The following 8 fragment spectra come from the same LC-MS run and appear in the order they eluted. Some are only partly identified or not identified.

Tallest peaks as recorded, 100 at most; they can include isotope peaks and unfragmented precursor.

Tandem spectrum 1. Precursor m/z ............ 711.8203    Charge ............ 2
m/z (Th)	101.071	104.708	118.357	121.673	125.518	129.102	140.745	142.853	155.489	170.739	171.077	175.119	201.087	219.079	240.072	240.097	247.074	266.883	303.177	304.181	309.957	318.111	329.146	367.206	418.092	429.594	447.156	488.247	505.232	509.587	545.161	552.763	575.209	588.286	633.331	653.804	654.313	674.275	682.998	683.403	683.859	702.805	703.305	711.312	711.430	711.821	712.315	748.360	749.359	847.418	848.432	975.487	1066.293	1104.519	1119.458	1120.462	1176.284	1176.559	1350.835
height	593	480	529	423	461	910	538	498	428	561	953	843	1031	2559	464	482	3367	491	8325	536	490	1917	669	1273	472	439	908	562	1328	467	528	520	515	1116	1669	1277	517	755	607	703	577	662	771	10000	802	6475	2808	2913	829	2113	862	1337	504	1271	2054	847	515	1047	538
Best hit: DMAEQVDKSDQR picked at isotope +1
Conf.: 0.99
Order not fixed by the main ion series: S9-D10
Annotation: 175.119 y1, 303.177 y2, 505.232 y4, 633.331 y5, 748.360 y6, 847.418 y7, 975.487 y8, 488.247 y8^2+, 1104.519 y9, 552.763 y9^2+, 588.286 y10^2+, 653.804 y11^2+, 247.074 b2, 318.111 b3, 447.156 b4, 575.209 b5, 674.275 b6, 1119.458 b10, 219.079 a2, 702.805 p-NH3^2+, 201.087 int AE, 329.146 int AEQ, 101.071 Q immonium, 304.181 y2 M+1, 703.305 p-NH3^2+ M+1, 749.359 y6 M+1, 1120.462 b10 M+1

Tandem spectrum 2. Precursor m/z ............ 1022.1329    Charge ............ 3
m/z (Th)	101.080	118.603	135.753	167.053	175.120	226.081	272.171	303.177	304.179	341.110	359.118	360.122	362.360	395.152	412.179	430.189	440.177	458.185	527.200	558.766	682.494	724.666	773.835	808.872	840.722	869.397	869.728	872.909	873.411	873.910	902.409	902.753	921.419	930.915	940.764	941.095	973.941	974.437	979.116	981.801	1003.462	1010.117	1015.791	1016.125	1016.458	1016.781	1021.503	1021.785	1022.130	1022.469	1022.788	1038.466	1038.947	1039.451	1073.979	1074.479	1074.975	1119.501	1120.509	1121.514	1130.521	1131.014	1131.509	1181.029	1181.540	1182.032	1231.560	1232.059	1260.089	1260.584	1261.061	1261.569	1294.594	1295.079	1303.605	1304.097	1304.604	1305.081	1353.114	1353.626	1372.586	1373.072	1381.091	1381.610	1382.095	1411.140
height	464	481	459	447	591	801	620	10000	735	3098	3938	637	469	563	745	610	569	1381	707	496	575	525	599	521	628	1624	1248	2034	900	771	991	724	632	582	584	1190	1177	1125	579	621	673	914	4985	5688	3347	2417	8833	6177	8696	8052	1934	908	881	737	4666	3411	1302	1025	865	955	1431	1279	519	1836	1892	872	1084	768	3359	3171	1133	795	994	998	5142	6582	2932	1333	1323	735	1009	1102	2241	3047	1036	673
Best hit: ENDVSGTTIAESDKAGNEETESARPGDQR picked at isotope +1
Conf.: 0.99
Order not fixed by the main ion series: E1-N2, S12-D13, A15-E19, T20-P25, G26-D27
Annotation: 175.120 y1, 303.177 y2, 558.766 y10^2+, 808.872 y15^2+, 872.909 y16^2+, 973.941 y18^2+, 1038.466 y19^2+, 1073.979 y20^2+, 1130.521 y21^2+, 1181.029 y22^2+, 1231.560 y23^2+, 1260.089 y24^2+, 1303.605 y25^2+, 1353.114 y26^2+, 940.764 y27^3+, 359.118 b3, 458.185 b4, 1295.079 b25^2+, 1381.091 b27^2+, 921.419 y17-H2O^2+, 1121.514 y21-H2O^2+, 1294.594 y25-H2O^2+, 226.081 b2-H2O, 341.110 b3-H2O, 440.177 b4-H2O, 527.200 b5-H2O, 1372.586 b27-NH3^2+, 430.189 a4, 1015.791 p-H2O^3+, 304.179 y2 M+1, 360.122 b3 M+1, 873.411 y16^2+ M+1, 873.910 y16^2+ M+2, 941.095 y27^3+ M+1, 974.437 y18^2+ M+1, 1016.125 p-H2O^3+ M+1, 1016.458 p-H2O^3+ M+2, 1074.479 y20^2+ M+1, 1074.975 y20^2+ M+2, 1131.014 y21^2+ M+1, 1131.509 y21^2+ M+2, 1181.540 y22^2+ M+1, 1182.032 y22^2+ M+2, 1232.059 y23^2+ M+1, 1260.584 y24^2+ M+1, 1304.097 y25^2+ M+1, 1304.604 y25^2+ M+2, 1353.626 y26^2+ M+1

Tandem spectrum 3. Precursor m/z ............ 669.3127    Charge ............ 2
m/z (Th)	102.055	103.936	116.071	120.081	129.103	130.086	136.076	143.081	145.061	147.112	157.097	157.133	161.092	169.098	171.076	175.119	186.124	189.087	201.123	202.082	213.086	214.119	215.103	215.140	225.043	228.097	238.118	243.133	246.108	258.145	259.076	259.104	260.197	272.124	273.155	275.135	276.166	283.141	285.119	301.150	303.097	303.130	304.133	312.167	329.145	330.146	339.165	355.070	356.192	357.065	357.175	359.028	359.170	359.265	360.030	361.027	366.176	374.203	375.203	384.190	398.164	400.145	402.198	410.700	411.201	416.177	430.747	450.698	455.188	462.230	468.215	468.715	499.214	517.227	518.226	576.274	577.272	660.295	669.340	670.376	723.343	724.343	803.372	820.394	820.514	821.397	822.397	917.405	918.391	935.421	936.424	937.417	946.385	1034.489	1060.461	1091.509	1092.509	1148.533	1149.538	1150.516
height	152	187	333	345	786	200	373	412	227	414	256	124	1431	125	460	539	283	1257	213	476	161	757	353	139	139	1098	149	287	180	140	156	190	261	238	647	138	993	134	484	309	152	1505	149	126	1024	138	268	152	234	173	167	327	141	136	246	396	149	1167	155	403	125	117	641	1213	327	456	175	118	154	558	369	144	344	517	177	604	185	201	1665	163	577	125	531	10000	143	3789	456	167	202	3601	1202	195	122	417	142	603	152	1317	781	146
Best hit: TSGGVDPFNGETR picked at isotope +1
Conf.: 0.99
Order not fixed by the main ion series: T1-S2, G10-E11
Annotation: 175.119 y1, 276.166 y2, 462.230 y4, 576.274 y5, 723.343 y6, 820.394 y7, 410.700 y7^2+, 935.421 y8, 468.215 y8^2+, 1034.489 y9, 1091.509 y10, 1148.533 y11, 189.087 b2, 246.108 b3, 303.130 b4, 402.198 b5, 517.227 b6, 803.372 y7-NH3, 917.405 y8-H2O, 918.391 y8-NH3, 171.076 b2-H2O, 228.097 b3-H2O, 285.119 b4-H2O, 384.190 b5-H2O, 499.214 b6-H2O, 161.092 a2, 275.135 a4, 374.203 a5, 660.295 p-NH3^2+, 129.103 int GV-CO, 145.061 int SG, 157.097 int GV, 202.082 int SGG, 213.086 int DP, 214.119 int GGV, 215.103 int VD, 272.124 int GVD, 301.150 int SGGV, 329.145 int GGVD, 359.170 int PFN, 102.055 E immonium, 120.081 F immonium, 304.133 b4 M+1, 330.146 int GGVD M+1, 375.203 a5 M+1, 411.201 y7^2+ M+1, 468.715 y8^2+ M+1, 724.343 y6 M+1, 821.397 y7 M+1, 822.397 y7 M+2, 936.424 y8 M+1, 1092.509 y10 M+1, 1149.538 y11 M+1

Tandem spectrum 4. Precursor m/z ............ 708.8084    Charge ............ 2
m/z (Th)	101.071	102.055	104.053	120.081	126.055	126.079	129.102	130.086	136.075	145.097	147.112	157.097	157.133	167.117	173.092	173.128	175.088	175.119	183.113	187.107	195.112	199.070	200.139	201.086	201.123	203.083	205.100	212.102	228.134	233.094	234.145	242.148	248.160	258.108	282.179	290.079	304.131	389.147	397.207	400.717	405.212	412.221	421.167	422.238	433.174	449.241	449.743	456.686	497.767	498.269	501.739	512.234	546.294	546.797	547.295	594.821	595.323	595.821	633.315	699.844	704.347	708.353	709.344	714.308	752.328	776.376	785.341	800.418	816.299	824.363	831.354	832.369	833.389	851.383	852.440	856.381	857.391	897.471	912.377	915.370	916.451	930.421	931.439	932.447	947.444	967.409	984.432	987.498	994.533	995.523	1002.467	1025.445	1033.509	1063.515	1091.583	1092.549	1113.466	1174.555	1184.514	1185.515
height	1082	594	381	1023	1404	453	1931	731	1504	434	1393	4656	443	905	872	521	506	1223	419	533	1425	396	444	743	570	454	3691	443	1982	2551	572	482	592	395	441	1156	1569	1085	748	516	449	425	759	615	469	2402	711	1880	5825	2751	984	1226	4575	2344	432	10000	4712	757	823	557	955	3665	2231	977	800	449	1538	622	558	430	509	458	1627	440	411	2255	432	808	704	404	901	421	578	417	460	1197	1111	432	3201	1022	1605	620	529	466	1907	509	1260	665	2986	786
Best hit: TMAEQAAW[Oxidation]DYSK
Conf.: 0.90
Order not fixed by the main ion series: T1-M2
Annotation: 147.112 y1, 234.145 y2, 397.207 y3, 512.234 y4, 714.308 y5, 785.341 y6, 856.381 y7, 984.432 y8, 1184.514 y10, 233.094 b2, 304.131 b3, 433.174 b4, 129.102 y1-H2O, 130.086 y1-NH3, 967.409 y8-NH3, 205.100 a2, 389.147 int AW[Oxidation]D, 101.071 Q immonium, 102.055 E immonium, 104.053 M immonium, 136.075 Y immonium, 857.391 y7 M+1, 1185.515 y10 M+1

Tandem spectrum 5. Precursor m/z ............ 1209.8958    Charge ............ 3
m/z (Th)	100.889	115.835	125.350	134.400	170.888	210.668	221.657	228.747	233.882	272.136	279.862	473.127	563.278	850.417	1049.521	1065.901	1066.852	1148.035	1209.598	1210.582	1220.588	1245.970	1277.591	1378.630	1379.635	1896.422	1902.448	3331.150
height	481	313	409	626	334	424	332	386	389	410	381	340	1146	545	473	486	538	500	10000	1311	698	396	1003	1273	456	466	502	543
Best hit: DRPSNETLTDGGSTSSTAALDTATGGNAQTSVSTAER picked at isotope +1
Conf.: 0.60
Annotation: 563.278 y5, 850.417 y8, 1049.521 y10, 1220.588 y12, 1277.591 y13, 1378.630 y14, 272.136 b2, 1379.635 y14 M+1

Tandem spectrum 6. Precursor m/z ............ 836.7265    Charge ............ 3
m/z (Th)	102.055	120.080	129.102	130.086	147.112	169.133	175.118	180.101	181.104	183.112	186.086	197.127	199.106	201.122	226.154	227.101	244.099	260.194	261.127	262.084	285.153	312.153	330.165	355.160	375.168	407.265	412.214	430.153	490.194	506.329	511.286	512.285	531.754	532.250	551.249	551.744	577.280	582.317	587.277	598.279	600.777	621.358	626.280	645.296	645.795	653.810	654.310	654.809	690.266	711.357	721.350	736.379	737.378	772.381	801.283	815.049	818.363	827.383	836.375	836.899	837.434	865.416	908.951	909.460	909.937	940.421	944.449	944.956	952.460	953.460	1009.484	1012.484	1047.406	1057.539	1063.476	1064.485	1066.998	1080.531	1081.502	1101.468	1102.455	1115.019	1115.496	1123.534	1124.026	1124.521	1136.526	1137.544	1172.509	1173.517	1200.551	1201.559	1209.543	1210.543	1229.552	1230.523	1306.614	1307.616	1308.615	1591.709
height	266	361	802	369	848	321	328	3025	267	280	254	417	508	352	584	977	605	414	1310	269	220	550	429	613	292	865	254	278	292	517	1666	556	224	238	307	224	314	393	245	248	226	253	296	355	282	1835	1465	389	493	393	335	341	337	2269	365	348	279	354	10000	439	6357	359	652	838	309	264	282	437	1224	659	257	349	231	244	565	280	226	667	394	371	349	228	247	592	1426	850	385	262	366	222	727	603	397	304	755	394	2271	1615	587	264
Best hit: IM[Oxidation]NDEAPKGEVPEQSEDDVFLK picked at isotope +2
Conf.: 0.99
Order not fixed by the main ion series: I1-M2, P7-E10
Annotation: 147.112 y1, 260.194 y2, 407.265 y3, 506.329 y4, 621.358 y5, 736.379 y6, 865.416 y7, 952.460 y8, 1080.531 y9, 1209.543 y10, 1306.614 y11, 653.810 y11^2+, 908.951 y16^2+, 944.449 y17^2+, 1123.534 y20^2+, 261.127 b2, 375.168 b3, 490.194 b4, 690.266 b6, 1101.468 b10, 551.249 b10^2+, 1200.551 b11, 600.777 b11^2+, 129.102 y1-H2O, 130.086 y1-NH3, 1063.476 y9-NH3, 531.754 y9-H2O^2+, 532.250 y9-NH3^2+, 645.296 y11-NH3^2+, 1115.019 y20-NH3^2+, 197.127 b2-CH4SO, 626.280 b6-CH4SO, 1115.496 b20-NH3^2+, 355.160 int PEQ, 412.214 int PKGE, 430.153 int NDEA, 511.286 int PKGEV, 102.055 E immonium, 120.080 F immonium, 512.285 int PKGEV M+1, 645.795 y11-NH3^2+ M+1, 654.310 y11^2+ M+1, 654.809 y11^2+ M+2, 737.378 y6 M+1, 909.460 y16^2+ M+1, 944.956 y17^2+ M+1, 953.460 y8 M+1, 1064.485 y9-NH3 M+1, 1124.026 y20^2+ M+1, 1124.521 y20^2+ M+2, 1201.559 b11 M+1, 1210.543 y10 M+1, 1307.616 y11 M+1, 1308.615 y11 M+2

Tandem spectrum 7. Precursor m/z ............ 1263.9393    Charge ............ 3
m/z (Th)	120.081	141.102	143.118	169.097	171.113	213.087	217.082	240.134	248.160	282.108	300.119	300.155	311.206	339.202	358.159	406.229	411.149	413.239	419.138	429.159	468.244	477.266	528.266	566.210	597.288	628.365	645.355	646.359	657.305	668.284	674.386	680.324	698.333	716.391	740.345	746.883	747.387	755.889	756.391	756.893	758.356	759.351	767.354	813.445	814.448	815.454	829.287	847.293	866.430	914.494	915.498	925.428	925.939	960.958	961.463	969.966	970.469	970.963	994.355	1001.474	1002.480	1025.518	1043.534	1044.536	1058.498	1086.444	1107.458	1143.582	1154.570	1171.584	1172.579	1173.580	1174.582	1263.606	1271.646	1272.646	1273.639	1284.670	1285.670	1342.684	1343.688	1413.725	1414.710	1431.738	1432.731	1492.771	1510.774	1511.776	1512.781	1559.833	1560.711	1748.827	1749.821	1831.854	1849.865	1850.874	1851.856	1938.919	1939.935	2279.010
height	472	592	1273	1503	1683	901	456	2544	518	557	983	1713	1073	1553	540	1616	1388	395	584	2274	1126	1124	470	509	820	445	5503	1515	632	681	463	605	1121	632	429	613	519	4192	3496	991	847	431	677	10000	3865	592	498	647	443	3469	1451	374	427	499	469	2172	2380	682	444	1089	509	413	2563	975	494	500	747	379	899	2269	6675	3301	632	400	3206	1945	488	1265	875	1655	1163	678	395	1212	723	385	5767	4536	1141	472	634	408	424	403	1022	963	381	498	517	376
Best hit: AVELDETKDGILFSDDTPDSEPAAVEETPAPAAGTTK picked at isotope +2
Conf.: 0.99
Order not fixed by the main ion series: A1-V2, K8-D9, S14-D16, P18-E21, P31-A32, G34-T35, T36-K37
Annotation: 248.160 y2, 406.229 y4, 477.266 y5, 645.355 y7, 716.391 y8, 813.445 y9, 914.494 y10, 1043.534 y11, 1172.579 y12, 1271.646 y13, 1342.684 y14, 1413.725 y15, 1510.774 y16, 755.889 y16^2+, 1938.919 y20, 969.966 y20^2+, 171.113 b2, 300.155 b3, 413.239 b4, 528.266 b5, 657.305 b6, 758.356 b7, 1001.474 b9, 1058.498 b10, 1171.584 b11, 1284.670 b12, 1431.738 b13, 1748.827 b16, 1849.865 b17, 1025.518 y11-H2O, 1492.771 y16-H2O, 746.883 y16-H2O^2+, 960.958 y20-H2O^2+, 740.345 b7-H2O, 1414.710 b13-NH3, 1831.854 b17-H2O, 143.118 a2, 1143.582 a11, 141.102 int PA-CO, 169.097 int PA, 213.087 int PD, 217.082 int DT, 240.134 int PAA, 282.108 int PDS-H2O, 300.119 int PDS, 339.202 int PAAV, 358.159 int ELD, 419.138 int SDDT, 429.159 int DDTP, 468.244 int PAAVE, 597.288 int PAAVEE, 120.081 F immonium, 646.359 y7 M+1, 747.387 y16-H2O^2+ M+1, 756.391 y16^2+ M+1, 756.893 y16^2+ M+2, 814.448 y9 M+1, 815.454 y9 M+2, 915.498 y10 M+1, 961.463 y20-H2O^2+ M+1, 970.469 y20^2+ M+1, 970.963 y20^2+ M+2, 1002.480 b9 M+1, 1044.536 y11 M+1, 1173.580 y12 M+1, 1174.582 y12 M+2, 1272.646 y13 M+1, 1273.639 y13 M+2, 1285.670 b12 M+1, 1343.688 y14 M+1, 1432.731 b13 M+1, 1511.776 y16 M+1, 1512.781 y16 M+2, 1749.821 b16 M+1, 1850.874 b17 M+1, 1939.935 y20 M+1

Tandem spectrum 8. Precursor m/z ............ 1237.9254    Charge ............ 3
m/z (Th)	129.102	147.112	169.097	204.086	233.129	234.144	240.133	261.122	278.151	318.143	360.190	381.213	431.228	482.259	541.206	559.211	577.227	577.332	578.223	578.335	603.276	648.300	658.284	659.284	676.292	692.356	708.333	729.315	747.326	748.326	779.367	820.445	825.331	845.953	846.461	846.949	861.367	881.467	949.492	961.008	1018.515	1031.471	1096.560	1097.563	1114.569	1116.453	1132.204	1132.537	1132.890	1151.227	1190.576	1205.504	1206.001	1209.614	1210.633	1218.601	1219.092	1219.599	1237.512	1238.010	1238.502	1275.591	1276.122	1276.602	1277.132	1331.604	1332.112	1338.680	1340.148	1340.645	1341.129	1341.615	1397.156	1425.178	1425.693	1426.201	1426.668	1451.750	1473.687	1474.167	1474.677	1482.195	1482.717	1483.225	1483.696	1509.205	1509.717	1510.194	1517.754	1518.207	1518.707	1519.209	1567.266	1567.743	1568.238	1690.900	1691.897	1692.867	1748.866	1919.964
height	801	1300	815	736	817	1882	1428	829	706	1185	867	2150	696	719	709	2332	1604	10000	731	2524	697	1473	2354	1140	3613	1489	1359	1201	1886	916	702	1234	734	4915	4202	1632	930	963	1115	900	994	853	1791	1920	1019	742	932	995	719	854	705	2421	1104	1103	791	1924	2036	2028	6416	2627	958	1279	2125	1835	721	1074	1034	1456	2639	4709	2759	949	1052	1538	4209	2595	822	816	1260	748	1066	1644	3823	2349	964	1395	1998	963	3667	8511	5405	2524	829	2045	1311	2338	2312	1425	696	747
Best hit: DGSGPYVANGIEN[Deamidated]GGESADASAPAALELFEKDPVFSK picked at isotope +1
Conf.: 0.60
Other contenders: DGSGPYVANGIENGGESADASAPAALELFEKDPVFSK picked at isotope +2, probability 0.25
Either deamidation, or the instrument picked a heavier isotope.
Annotation under the best match: 147.112 y1, 234.144 y2, 381.213 y3, 577.332 y5, 692.356 y6, 820.445 y7, 949.492 y8, 1096.560 y9, 1338.680 y11, 1451.750 y12, 1690.900 y15, 845.953 y15^2+, 881.467 y16^2+, 1218.601 y24^2+, 1276.122 y25^2+, 1397.156 y27^2+, 1425.693 y28^2+, 1482.717 y29^2+, 1518.207 y30^2+, 1567.743 y31^2+, 577.227 b6, 676.292 b7, 747.326 b8, 861.367 b9, 1031.471 b11, 129.102 y1-H2O, 1331.604 y26-H2O^2+, 1473.687 y29-H2O^2+, 1474.167 y29-NH3^2+, 1509.205 y30-H2O^2+, 559.211 b6-H2O, 658.284 b7-H2O, 729.315 b8-H2O, 648.300 a7, 169.097 int AP, 233.129 int PY-CO, 240.133 int APA, 261.122 int PY, 318.143 int GPY, 360.190 int PYV, 431.228 int PYVA, 482.259 int PAALE, 578.335 y5 M+1, 659.284 b7-H2O M+1, 748.326 b8 M+1, 846.461 y15^2+ M+1, 1097.563 y9 M+1, 1332.112 y26-H2O^2+ M+1, 1426.201 y28^2+ M+1, 1474.677 y29-NH3^2+ M+1, 1483.225 y29^2+ M+1, 1509.717 y30-H2O^2+ M+1, 1518.707 y30^2+ M+1, 1519.209 y30^2+ M+2, 1568.238 y31^2+ M+1, 1691.897 y15 M+1

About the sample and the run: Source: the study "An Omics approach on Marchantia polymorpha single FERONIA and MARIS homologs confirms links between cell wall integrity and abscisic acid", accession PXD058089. Organism: Marchantia polymorpha. The sample: run type: fraction series; material: thallus with rhizoids; pooled conditions: Tak-1, Tak-2, Mpfer-1, Mpmri-1; extract: strong cation exchange fractionation; fraction: SCX fraction 5. Enzymatic digestion was performed using trypsin. The mass spectrometer used was Q Exactive Plus, with HCD as the fragmentation method.